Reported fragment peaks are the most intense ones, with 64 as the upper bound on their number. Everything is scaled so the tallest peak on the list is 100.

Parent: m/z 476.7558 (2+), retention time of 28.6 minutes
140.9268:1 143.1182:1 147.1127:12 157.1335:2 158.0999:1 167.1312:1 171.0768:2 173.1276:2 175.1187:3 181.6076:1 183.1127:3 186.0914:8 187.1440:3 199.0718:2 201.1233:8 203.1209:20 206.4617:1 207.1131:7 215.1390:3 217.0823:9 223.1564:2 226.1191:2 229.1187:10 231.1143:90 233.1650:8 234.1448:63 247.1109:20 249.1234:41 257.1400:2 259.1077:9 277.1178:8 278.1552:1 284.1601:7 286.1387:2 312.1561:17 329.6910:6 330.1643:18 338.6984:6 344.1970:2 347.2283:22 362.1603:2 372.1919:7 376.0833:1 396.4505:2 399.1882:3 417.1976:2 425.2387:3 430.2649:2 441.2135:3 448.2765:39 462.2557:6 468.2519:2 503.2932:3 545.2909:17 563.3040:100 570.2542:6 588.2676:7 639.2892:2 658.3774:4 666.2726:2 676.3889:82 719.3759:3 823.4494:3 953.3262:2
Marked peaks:
- y1 +K, 147.1127
- y2 +S, 234.1448
- y3 +I, 347.2283
- y4 +T, 448.2765
- y5 +D, 563.3040
- y6 +L, 676.3889
- y6++, 338.6984
- y7 +F, 823.4494
- b2 +EF, 277.1178
- y4-H2O, 430.2649
- y5-H2O, 545.2909
- y6-H2O, 658.3774
- y6-H2O++, 329.6910
- b2-H2O, 259.1077
- b3-H2O, 372.1919
- b5-H2O, 588.2676
- a2, 249.1234
- internal-IS-CO, 173.1276
- internal-IS-H2O, 183.1127
- internal-TI-CO, 187.1440
- internal-DT-H2O, 199.0718
- internal-IS, 201.1233
- internal-TI, 215.1390
- internal-DT, 217.0823
- internal-LD, 229.1187
- internal-LDT-H2O, 312.1561
- internal-LDT, 330.1643
- internal-DTIS, 417.1976
Possible identities:
1) EFLDTISK, probability 99%
Elemental formula: C43H69N9O15
Mass error: +6.0 ppm
Matched intensity: 69%
Bond coverage: 7 of 7
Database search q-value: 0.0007
Precursor neutral mass: 951.497 Da

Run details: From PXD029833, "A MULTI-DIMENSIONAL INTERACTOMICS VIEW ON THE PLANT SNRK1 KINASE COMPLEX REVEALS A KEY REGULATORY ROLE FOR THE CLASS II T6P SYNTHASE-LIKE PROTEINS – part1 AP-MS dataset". The sample was taken from Arabidopsis thaliana. The digesting enzyme was trypsin.